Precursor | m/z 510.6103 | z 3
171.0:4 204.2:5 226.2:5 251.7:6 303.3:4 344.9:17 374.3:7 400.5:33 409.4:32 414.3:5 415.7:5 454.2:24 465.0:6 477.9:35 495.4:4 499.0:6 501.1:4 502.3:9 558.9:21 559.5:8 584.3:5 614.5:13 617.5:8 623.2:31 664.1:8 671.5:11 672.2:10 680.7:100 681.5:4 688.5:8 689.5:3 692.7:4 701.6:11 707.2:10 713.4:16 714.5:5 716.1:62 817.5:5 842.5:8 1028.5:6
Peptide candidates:
1. VADKVAEEADKAVGK [99%]
Mods: none | Chemical formula: C65H112N18O24 | Theoretical neutral mass: 1528.8097 Da | Precursor mass error: -0.4 ppm | Matched intensity: 90% | Cleavages seen: 13 of 14 | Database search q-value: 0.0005 | Neutral mass: 1528.809 Da | Residues the ladder does not order: V5-A6
Assignments: 204.2 is y2; 303.3 is y3; 374.3 is y4; 502.3 is y5; 251.7 is y5(2+); 617.5 is y6; 688.5 is y7; 344.9 is y7(2+); 817.5 is y8; 409.4 is y8(2+); 558.9 is y11(2+); 623.2 is y12(2+); 415.7 is y12(3+); 680.7 is y13(2+); 454.2 is y13(3+); 716.1 is y14(2+); 477.9 is y14(3+); 414.3 is b4; 584.3 is b6; 713.4 is b7; 842.5 is b8; 1028.5 is b10; 614.5 is b12(2+); 664.1 is b13(2+); 692.7 is b14(2+); 400.5 is y8-H2O(2+); 707.2 is y14-H2O(2+); 495.4 is b5-H2O; 671.5 is y7-NH3 or y13-H2O(2+); 689.5 is y7 isotope; 714.5 is b7 isotope

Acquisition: organism=Bacteroides thetaiotaomicron. Experimental condition: strain: 3731. The digest was prepared with trypsin. How were the spectra acquired? On LTQ Orbitrap Classic, using CID. Low-resolution MS/MS; allow 0.5 m/z on fragment masses.